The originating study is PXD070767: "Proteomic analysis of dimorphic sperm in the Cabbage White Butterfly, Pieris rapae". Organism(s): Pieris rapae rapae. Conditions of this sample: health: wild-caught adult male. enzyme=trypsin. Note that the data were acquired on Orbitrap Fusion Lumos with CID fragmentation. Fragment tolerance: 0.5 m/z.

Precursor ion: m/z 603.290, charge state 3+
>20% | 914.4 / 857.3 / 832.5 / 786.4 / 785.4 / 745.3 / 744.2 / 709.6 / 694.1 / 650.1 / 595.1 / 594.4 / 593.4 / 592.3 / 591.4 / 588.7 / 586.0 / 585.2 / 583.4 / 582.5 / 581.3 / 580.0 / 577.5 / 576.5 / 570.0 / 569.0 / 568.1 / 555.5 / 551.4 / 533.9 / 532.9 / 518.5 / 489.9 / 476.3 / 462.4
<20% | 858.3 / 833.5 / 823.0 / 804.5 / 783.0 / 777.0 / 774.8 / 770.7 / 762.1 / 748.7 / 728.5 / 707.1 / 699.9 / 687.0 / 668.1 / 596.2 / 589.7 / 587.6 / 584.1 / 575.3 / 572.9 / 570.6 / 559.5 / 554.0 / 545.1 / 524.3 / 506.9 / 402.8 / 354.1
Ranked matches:
- THNC(+57.02)HGPFLYTSVFK (confidence 99%)
Modified residues: carbamidomethylation on C4
Chemical formula: C83H118N22O22S
Backbone bonds with an ion: 8 of 14
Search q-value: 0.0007
Order not shown by the fragments: T1-H2, C4-H5, T11-K15
What each peak is: [(354.1, "b6^2"), (402.8, "b7^2"), (476.3, "b8^2"), (532.9, "b9^2"), (551.4, "y9^2"), (580.0, "y10^2"), (581.3, "y5"), (650.1, "b5"), (707.1, "b6"), (728.5, "y12^2"), (744.2, "y6"), (785.4, "y13^2"), (857.3, "y7"), (858.3, "y7+i")]